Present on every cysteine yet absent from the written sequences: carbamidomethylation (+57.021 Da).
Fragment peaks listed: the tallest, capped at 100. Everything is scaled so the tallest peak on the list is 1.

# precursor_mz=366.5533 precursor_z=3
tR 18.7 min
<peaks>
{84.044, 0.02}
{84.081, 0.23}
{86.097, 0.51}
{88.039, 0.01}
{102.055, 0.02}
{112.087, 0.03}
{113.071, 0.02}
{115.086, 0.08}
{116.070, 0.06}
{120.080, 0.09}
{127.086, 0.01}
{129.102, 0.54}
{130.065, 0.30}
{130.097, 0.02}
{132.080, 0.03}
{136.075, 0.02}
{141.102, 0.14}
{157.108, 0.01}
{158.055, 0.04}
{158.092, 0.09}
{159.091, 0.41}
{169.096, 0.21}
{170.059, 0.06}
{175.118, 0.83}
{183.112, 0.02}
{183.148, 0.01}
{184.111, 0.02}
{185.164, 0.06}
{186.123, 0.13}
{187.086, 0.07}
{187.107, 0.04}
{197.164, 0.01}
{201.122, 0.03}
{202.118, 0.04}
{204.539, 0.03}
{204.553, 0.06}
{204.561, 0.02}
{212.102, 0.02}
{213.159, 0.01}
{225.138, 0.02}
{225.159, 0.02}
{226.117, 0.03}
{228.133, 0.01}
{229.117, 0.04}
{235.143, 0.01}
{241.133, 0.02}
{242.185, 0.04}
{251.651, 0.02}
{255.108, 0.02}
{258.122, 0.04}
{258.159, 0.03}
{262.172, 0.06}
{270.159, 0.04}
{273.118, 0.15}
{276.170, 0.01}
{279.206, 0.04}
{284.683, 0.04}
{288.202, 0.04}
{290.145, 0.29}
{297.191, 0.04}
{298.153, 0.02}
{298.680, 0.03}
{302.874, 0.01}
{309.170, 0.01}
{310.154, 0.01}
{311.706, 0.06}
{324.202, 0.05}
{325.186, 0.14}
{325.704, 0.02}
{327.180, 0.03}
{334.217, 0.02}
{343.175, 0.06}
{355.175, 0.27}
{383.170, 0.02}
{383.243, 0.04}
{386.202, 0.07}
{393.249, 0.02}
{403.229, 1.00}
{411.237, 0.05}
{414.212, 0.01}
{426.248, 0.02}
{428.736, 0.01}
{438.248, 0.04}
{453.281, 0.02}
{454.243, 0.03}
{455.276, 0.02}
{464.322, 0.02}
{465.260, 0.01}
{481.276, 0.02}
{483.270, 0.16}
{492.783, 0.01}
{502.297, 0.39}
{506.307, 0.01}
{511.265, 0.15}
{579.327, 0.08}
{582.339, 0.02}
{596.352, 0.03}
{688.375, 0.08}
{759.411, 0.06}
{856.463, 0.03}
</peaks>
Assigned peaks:
* 84.08 = immonium K-NH3
* 86.10 = immonium L/I
* 88.04 = immonium D
* 112.09 = immonium R-NH3
* 141.10 = int PA-CO
* 157.11 = y1-H2O
* 158.09 = y1-NH3
* 159.09 = immonium W
* 169.10 = int PA
* 175.12 = y1
* 185.16 = int VL-CO
* 201.12 = int LD-CO
* 202.12 = y3²⁺
* 213.16 = int VL
* 225.16 = b2-NH3
* 229.12 = int LD
* 242.19 = b2
* 251.65 = y4²⁺
* 258.12 = int AW
* 273.12 = y2-NH3
* 290.15 = y2
* 297.19 = int KPA
* 298.68 = b5²⁺
* 355.18 = int PAW
* 386.20 = y3-NH3
* 393.25 = b4-NH3
* 403.23 = y3
* 428.74 = y7²⁺
* 454.24 = int PAWV
* 483.27 = int KPAW
* 492.78 = y8²⁺
* 502.30 = y4
* 579.33 = b5-NH3
* 596.35 = b5
* 688.38 = y5
* 759.41 = y6
* 856.46 = y7
Proposed peptides:
- LKPAWVLDR, probability 99%
Mods: none
Theoretical neutral mass: 1096.6393 Da
Precursor error: -1.1 ppm
Intensity explained: 65%
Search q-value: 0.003
From protein: Glycogen debranching enzyme (Agl, F8VPN4)
Organism: Mus musculus
Stretches of unproven order: none

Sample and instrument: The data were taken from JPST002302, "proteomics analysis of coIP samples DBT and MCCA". Derived from Mus musculus. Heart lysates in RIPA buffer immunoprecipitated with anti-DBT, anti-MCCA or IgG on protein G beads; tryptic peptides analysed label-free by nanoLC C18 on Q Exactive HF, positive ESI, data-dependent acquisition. Sample details: genotype: wild type; treatment: anti-MCCA antibody pull-down. For digestion, trypsin was used. Spectra were acquired by HCD fragmentation.